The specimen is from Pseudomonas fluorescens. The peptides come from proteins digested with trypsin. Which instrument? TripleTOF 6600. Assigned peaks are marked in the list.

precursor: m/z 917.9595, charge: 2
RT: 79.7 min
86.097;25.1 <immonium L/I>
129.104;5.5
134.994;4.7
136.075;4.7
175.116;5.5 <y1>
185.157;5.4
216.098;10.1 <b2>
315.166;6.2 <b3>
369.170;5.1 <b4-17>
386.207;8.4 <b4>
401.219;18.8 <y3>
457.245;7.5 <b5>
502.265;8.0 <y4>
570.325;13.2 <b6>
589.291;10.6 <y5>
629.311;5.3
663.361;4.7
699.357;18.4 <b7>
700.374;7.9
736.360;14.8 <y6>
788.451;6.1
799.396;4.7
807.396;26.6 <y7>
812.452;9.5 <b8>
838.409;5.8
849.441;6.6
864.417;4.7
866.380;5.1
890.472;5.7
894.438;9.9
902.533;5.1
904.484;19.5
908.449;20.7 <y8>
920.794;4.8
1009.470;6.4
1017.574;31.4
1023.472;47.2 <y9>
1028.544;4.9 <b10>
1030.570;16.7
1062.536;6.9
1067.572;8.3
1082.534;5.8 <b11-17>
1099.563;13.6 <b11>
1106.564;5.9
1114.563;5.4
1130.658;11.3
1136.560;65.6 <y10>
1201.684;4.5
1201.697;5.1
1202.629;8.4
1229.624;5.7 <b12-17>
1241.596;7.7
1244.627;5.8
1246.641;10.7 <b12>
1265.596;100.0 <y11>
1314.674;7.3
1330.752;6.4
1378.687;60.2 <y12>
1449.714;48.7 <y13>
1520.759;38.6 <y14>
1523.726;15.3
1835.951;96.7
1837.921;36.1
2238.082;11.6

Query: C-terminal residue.
R, arginine.

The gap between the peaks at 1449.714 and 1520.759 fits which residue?
The gap comes to 71.045. The residue that fits is alanine (A), residue mass 71.037.

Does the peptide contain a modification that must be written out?
No modifications to list.

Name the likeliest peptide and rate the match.
SQVAALEIDTAFSTPER
Confidence in the match: 0.99
Next best: none found

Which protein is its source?
Phosphoadenylyl-sulfate reductase (U0037_23245, A0ACD4XPG7), residues 149 to 165; number of other genes with the same peptide: 1.